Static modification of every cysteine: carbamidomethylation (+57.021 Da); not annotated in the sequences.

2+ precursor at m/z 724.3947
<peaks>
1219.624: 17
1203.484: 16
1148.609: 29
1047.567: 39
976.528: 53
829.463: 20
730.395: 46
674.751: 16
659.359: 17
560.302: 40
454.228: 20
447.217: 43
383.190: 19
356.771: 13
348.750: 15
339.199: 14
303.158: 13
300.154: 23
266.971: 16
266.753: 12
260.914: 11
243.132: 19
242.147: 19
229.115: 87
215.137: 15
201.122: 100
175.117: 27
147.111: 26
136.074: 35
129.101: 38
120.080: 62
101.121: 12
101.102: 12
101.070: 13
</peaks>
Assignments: y1 (147.111); y4 (447.217); y5 (560.302); y6 (659.359); y7 (730.395); y8 (829.463); y9 (976.528); y10 (1047.567); y11 (1148.609); y12 (1219.624); b2 (229.115); b3 (300.154); y1-H2O (129.101); b4-H2O (383.190); b5-H2O (454.228); a2 (201.122); imm(F) (120.080)
Proposed peptides:
  DLATAFVAVLGNEK (99%)
PTMs: none
Elemental formula: C65H106N16O21
Precursor error: +2.1 ppm
Cleavages seen: 10 of 13
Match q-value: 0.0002
Source protein: NAD-dependent epimerase/dehydratase domain-containing protein (AXG93_3822s1230, A0A176WJZ0)
Protein's organism: Marchantia polymorpha
Observed mass: 1446.775 Da

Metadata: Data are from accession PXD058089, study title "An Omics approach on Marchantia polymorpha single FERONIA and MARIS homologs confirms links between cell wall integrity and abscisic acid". Derived from Marchantia polymorpha. Sample details: run type: fraction series; material: thallus with rhizoids; pooled conditions: Tak-1, Tak-2, Mpfer-1, Mpmri-1; extract: strong cation exchange fractionation; fraction: SCX fraction 6. Proteins were cut into peptides with trypsin. The measurements used Q Exactive Plus as the mass spectrometer and HCD for fragmentation.